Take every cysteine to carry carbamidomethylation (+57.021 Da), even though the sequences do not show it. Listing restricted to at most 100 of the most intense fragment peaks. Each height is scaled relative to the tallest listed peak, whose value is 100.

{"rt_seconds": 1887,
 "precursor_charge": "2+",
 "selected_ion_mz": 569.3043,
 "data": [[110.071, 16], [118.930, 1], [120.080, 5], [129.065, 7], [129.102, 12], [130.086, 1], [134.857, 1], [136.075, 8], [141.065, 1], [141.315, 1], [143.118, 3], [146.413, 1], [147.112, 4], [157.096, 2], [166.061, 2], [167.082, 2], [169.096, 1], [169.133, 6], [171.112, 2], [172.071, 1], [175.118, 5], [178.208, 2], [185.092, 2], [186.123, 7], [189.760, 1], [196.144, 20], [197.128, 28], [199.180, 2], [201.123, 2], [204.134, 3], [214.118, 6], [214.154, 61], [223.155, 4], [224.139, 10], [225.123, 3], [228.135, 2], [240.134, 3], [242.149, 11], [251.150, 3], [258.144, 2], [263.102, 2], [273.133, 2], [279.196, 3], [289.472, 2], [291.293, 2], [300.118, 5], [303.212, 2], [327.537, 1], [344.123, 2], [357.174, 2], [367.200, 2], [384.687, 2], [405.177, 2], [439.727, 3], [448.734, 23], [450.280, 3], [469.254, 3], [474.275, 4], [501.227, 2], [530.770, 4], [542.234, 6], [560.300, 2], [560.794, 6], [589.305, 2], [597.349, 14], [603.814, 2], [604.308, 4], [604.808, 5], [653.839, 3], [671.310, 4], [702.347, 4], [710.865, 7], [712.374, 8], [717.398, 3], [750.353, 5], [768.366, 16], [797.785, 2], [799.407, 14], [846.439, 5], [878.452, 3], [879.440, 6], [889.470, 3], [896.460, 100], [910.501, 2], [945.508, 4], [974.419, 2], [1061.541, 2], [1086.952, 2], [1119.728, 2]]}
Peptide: QIPSDFFRK, probability 99%
Chemical formula: C53H80N14O14; Monoisotopic mass: 1136.5978 Da; Share of listed intensity explained: 54%; Bonds covered: 7 of 8; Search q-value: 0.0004; Source protein: Transcription termination/antitermination protein NusA (nusA, A5FJF8); Protein positions: 170-178; Stretches of unproven order: Q1-I2
Assignments: imm F = 120.080; y1-H2O = 129.102; y1-NH3 = 130.086; y1 = 147.112; PS-CO internal = 157.096; PS-H2O internal = 167.082; PS internal = 185.092; a2 = 214.154; b2-H2O = 224.139; b2-NH3 = 225.123; b2 = 242.149; DF internal = 263.102; PSD internal = 300.118; y2 = 303.212; y7-H2O(2+) = 439.727; y7(2+) = 448.734; y3 = 450.280; parent-H2O(2+) = 560.300; parent-NH3(2+) = 560.794; y4 = 597.349; y5 = 712.374; PSDFFR internal = 750.353; y6 = 799.407; y7-H2O = 878.452; y7-NH3 = 879.440; y7 = 896.460

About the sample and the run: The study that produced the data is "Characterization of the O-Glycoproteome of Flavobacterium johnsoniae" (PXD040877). organism=Flavobacterium johnsoniae UW101. Sample details: strain: UW101; extract: SDS-PAGE gel bands, trypsin digest. Proteolytic enzyme: trypsin. Instrument = Orbitrap Fusion Lumos.